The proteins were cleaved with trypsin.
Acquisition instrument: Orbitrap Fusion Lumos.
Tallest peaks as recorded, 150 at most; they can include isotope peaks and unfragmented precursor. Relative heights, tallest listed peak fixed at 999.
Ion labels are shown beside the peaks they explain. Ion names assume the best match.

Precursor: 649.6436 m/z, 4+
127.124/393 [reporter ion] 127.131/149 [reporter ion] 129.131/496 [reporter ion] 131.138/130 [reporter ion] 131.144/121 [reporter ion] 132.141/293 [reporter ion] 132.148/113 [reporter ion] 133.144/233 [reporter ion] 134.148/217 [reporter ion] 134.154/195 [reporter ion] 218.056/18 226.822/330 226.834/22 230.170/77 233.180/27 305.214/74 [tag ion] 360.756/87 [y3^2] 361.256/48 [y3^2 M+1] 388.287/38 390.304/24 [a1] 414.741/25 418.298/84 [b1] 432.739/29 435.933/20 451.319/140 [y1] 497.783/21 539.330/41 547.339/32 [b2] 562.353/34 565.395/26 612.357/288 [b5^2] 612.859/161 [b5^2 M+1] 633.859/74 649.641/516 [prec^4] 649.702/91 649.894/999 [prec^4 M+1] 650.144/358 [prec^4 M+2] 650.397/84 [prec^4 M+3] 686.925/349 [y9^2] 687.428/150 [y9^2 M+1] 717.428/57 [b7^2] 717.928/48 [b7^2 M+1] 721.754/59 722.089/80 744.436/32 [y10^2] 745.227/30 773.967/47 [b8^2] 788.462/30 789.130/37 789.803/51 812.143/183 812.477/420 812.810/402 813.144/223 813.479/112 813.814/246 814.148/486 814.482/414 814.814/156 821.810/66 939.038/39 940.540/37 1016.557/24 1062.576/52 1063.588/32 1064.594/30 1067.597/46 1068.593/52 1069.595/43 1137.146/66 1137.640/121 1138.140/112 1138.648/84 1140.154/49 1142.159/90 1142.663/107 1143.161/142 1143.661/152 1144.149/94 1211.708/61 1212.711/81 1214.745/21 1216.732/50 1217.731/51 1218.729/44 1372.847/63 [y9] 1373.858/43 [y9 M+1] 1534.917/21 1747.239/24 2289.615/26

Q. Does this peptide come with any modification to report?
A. Yes. Mods: a TMTpro tag on the N-terminus, a TMTpro tag on K4 and a TMTpro tag on K14.

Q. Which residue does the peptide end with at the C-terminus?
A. K, lysine.

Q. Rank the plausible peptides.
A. (tmtpro)-LEEK(tmtpro)DPLLAEEIRK(tmtpro) [99%]

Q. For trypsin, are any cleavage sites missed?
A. Yes, 2; the enzyme did not cut after K4 and R13.